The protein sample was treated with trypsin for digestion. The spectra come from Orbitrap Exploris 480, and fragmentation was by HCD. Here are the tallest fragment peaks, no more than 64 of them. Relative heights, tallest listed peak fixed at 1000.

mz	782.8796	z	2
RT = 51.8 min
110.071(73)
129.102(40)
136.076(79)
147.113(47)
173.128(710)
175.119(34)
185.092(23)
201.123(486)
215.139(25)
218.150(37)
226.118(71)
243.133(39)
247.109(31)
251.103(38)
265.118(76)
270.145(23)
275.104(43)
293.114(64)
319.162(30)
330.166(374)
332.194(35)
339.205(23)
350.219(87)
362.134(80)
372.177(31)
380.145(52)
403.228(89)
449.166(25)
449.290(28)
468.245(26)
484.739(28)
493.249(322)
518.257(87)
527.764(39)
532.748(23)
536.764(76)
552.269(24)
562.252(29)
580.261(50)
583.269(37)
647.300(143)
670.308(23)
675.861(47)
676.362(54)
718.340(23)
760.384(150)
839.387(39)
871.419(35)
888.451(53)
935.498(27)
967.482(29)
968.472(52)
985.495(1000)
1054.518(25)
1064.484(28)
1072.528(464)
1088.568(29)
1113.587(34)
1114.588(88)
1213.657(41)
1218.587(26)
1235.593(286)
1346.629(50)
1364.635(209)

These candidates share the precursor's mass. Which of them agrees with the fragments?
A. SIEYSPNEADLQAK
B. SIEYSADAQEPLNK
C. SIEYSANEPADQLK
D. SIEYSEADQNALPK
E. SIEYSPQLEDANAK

Candidate E. The b and y ion matches total 12 for A, 10 for B, 10 for C, 10 for D and 17 for E.

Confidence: confident
Peak labels: 129.102 (y1-H2O+), 136.076 (imm(Y)), 147.113 (y1+), 173.128 (a2+), 185.092 (int. SP), 201.123 (b2+), 215.139 (int. IE-CO), 218.150 (y2+), 226.118 (int. PQ), 243.133 (int. IE), 251.103 (int. YS), 265.118 (int. EY-CO), 275.104 (int. EY-H2O), 293.114 (int. EY), 330.166 (b3+), 332.194 (y3+), 339.205 (int. PQL), 362.134 (int. EYS-H2O), 380.145 (int. EYS), 403.228 (y4+), 468.245 (int. PQLE), 484.739 (y9-NH3++), 493.249 (y9++), 518.257 (y5+), 527.764 (y10-H2O++), 536.764 (y10++), 552.269 (a5+), 562.252 (b5-H2O+), 580.261 (b5+), 583.269 (int. PQLED), 647.300 (y6+), 760.384 (y7+), 871.419 (y8-NH3+), 888.451 (y8+), 967.482 (y9-H2O+), 968.472 (y9-NH3+), 985.495 (y9+), 1054.518 (y10-H2O+), 1072.528 (y10+), 1235.593 (y11+), 1346.629 (y12-H2O+), 1364.635 (y12+)